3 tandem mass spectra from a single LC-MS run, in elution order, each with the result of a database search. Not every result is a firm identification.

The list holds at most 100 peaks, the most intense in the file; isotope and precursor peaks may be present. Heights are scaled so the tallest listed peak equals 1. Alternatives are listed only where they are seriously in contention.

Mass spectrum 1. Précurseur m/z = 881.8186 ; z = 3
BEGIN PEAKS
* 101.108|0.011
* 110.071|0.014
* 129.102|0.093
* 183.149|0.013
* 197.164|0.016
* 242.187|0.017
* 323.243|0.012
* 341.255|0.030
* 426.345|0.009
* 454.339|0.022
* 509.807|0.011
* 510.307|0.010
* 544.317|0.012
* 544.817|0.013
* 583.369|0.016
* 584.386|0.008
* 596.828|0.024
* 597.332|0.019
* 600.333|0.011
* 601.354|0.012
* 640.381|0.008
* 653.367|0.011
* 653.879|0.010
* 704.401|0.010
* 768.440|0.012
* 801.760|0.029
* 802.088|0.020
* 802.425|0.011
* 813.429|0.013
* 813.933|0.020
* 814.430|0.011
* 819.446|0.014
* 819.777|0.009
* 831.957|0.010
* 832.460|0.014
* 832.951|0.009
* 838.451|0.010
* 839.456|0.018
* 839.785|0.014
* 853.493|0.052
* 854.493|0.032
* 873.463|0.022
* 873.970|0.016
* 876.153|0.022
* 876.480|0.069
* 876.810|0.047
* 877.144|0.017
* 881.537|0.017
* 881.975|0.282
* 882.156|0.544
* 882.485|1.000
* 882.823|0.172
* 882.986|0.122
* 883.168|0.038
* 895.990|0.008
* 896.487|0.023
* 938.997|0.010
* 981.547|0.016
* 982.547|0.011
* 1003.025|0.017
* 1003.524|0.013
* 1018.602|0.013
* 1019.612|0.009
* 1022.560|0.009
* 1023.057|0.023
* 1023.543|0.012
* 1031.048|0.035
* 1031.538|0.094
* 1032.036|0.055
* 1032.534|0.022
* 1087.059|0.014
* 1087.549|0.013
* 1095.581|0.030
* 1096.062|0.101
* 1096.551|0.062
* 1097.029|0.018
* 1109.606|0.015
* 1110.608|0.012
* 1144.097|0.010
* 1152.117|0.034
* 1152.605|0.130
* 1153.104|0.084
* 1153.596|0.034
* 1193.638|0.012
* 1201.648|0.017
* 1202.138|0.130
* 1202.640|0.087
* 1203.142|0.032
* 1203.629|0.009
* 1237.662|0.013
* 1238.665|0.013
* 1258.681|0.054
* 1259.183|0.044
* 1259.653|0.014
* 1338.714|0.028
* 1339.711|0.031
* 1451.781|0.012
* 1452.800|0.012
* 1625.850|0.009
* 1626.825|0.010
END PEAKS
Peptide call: KLVLEGGAIHC[Propionamide]ITQQQPRPGKEGL, 90%
Mods: propionamide on C11
Explained intensity: 18%
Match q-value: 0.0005
From protein: Agmatine deiminase (Amuc_0117, B2ULR8)
Neutral mass: 2642.434 Da
Residues the ladder does not order: K1-L2, G6-H10, P17-R18, P19-L24
Ions assigned: 876.480 precursor-NH3 3+ iso1 | 853.493 y_8 | 876.810 precursor-NH3 3+ iso2 | 1031.048 y_19 2+ | 1152.117 y_21 2+ | 854.493 y_8 iso1 | 1339.711 y_12 iso1 | 341.255 b_3 | 1338.714 y_12 | 596.828 b_11 2+ | 876.153 precursor-NH3 3+ | 454.339 b_4 | 813.933 y_14 2+ iso1 | 597.332 b_11 2+ iso1 | 242.187 b_2 | 877.144 precursor-NH3 3+ iso3 | 1201.648 y_22 2+ | 981.547 y_9 | 1109.606 y_10 | 832.460 b_15 2+ iso1 | 110.071 immonium H | 1087.059 y_20-NH3 2+ | 1237.662 y_11 | 813.429 y_14 2+ | 1018.602 b_10 | 1238.665 y_11 iso1 | 323.243 b_3-H2O | 1451.781 y_13 | 1110.608 y_10 iso1 | 600.333 y_6 | 982.547 y_9 iso1 | 509.807 b_10 2+ | 814.430 y_14 2+ iso2 | 653.367 b_12 2+ | 101.108 a_1 | 831.957 b_15 2+ | 510.307 b_10 2+ iso1 | 426.345 a_4 | 1625.850 y_14 | 1019.612 b_10 iso1 | 1022.560 b_18 2+ | 895.990 b_16 2+

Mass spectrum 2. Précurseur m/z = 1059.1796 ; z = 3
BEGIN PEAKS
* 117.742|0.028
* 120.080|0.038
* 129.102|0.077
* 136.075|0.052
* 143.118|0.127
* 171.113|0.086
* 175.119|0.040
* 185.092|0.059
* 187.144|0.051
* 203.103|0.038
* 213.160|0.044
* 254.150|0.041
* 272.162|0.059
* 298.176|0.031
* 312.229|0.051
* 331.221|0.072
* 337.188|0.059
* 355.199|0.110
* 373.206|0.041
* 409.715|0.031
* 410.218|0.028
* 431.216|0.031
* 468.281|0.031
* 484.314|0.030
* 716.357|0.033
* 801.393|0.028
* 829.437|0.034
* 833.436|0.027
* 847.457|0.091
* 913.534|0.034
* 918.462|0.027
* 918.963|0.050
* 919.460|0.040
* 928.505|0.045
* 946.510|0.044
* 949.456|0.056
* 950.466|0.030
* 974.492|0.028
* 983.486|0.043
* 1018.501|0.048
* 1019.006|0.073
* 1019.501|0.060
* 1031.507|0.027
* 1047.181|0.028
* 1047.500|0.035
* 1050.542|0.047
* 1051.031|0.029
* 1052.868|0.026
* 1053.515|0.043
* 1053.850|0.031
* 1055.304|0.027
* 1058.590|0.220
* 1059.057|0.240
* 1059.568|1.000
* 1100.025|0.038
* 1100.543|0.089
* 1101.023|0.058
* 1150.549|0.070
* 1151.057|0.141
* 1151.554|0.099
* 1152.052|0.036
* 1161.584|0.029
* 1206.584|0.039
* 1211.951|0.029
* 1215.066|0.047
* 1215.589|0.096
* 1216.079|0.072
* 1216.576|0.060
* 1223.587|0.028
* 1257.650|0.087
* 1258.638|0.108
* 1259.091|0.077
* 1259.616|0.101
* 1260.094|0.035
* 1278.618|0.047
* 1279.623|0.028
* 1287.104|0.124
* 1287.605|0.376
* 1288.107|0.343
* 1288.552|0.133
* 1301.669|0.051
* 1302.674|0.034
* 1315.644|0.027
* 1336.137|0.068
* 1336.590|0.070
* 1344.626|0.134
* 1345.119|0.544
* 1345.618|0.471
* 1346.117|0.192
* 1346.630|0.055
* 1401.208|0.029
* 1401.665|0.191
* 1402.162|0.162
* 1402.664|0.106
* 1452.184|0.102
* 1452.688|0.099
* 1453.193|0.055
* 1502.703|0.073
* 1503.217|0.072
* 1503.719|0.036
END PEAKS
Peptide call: GITTLDGSETYAEN[Deamidated]WEQLSLFPFQDRR selected as M+1, 60%; alternatively GITTLDGSETYAENWEQ[Deamidated]LSLFPFQDRR selected as M+1, 25%
From protein: Uncharacterized protein (Amuc_0758, B2UQ59)
Neutral mass: 3174.517 Da (M+1 peak)
Ions assigned (first sequence): 1345.119 y_22 2+ | 1345.618 y_22 2+ iso1 | 1287.605 y_21 2+ | 1288.107 y_21 2+ iso1 | 1346.117 y_22 2+ iso2 | 1401.665 y_23 2+ | 1402.162 y_23 2+ iso1 | 1151.057 y_18 2+ | 143.118 a_2 | 355.199 b_4-H2O | 1402.664 y_23 2+ iso2 | 1452.184 y_24 2+ | 1151.554 y_18 2+ iso1 | 1452.688 y_24 2+ iso1 | 1215.589 y_19 2+ | 1100.543 y_17 2+ | 171.113 b_2 | 1259.091 y_20 2+ | 1019.006 y_16 2+ | 1502.703 y_25 2+ | 1503.217 y_25 2+ iso1 | 331.221 y_2 | 1336.590 y_22-NH3 2+ | 1336.137 y_22-H2O 2+ | 1019.501 y_16 2+ iso1 | 272.162 b_3 | 185.092 internal-TT-H2O | 1453.193 y_24 2+ iso2 | 1346.630 y_22 2+ iso3 | 136.075 immonium Y | 918.963 y_14 2+ | 1278.618 y_21-H2O 2+ | 983.486 y_15 2+ | 254.150 b_3-H2O | 373.206 b_4 | 175.119 y_1 | 919.460 y_14 2+ iso1 | 1206.584 y_19-H2O 2+ | 120.080 immonium F | 203.103 internal-TT | 1503.719 y_25 2+ iso2 | 1152.052 y_18 2+ iso2 | 409.715 y_6 2+ | 468.281 b_5-H2O | 431.216 internal-TTLD | 801.393 y_6-NH3 | 974.492 y_15-H2O 2+ | 410.218 y_6 2+ iso1

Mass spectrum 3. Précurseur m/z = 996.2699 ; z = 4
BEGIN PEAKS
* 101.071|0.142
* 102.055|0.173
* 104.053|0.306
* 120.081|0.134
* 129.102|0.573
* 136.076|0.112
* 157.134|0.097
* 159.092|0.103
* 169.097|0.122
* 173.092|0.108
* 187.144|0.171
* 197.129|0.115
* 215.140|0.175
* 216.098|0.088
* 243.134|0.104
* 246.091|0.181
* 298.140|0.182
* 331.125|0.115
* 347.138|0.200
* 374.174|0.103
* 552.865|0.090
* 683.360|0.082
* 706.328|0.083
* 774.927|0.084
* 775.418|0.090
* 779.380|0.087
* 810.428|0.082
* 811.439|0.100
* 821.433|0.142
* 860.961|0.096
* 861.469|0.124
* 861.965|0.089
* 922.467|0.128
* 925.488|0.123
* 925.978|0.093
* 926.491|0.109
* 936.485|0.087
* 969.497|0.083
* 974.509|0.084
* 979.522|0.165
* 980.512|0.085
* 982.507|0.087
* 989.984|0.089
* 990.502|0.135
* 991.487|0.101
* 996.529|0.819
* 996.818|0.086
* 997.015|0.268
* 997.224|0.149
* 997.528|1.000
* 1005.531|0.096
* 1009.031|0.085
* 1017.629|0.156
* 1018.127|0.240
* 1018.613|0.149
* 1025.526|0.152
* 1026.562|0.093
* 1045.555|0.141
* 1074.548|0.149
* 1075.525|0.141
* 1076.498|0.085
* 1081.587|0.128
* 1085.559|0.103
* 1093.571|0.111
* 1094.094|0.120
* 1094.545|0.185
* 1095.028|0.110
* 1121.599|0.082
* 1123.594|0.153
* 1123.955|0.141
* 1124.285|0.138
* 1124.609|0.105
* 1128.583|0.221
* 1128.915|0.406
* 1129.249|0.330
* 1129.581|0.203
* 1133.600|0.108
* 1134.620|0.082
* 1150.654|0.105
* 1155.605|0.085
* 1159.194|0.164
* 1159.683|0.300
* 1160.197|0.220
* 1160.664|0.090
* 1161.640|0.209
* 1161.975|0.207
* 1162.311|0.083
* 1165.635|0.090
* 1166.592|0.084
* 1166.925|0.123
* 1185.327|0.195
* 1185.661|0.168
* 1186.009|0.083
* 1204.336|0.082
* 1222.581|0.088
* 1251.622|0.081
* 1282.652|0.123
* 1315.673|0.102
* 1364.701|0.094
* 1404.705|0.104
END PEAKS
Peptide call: EEAEITVLKQFMPAELTAEETAAILETVMKETGASAK selected as M+2, 90%
Mods: none
Explained intensity: 18%
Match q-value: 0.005
From protein: GatB/YqeY domain protein (Amuc_0067, B2ULC3)
Neutral mass: 3981.050 Da (M+2 peak)
Residues the ladder does not order: E1-T17, A23-I24, E26-V28, M29-K37
Ions assigned: 129.102 y_1-H2O | 104.053 immonium M | 102.055 a_1 | 1123.594 b_10-H2O | 1025.526 y_20 2+ | 101.071 immonium Q | 120.081 immonium F | 922.467 y_9 | 861.469 y_17 2+ iso1 | 925.488 y_18 2+ | 991.487 precursor-NH3 4+ | 860.961 y_17 2+ | 1364.701 y_13 | 861.965 y_17 2+ iso2 | 989.984 y_19 2+ | 774.927 y_15 2+ | 810.428 y_16 2+ | 1251.622 y_12

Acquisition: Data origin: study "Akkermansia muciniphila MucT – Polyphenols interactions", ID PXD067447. The sample is from Akkermansia muciniphila ATCC BAA-835. Recorded for this sample: strain: MucT (ATCC BAA-835); material: cells; medium: basal medium; treatment: vehicle control; time: 12 h. For digestion, trypsin was used. Tandem mass spectra were obtained on Orbitrap Exploris 480 by means of HCD fragmentation.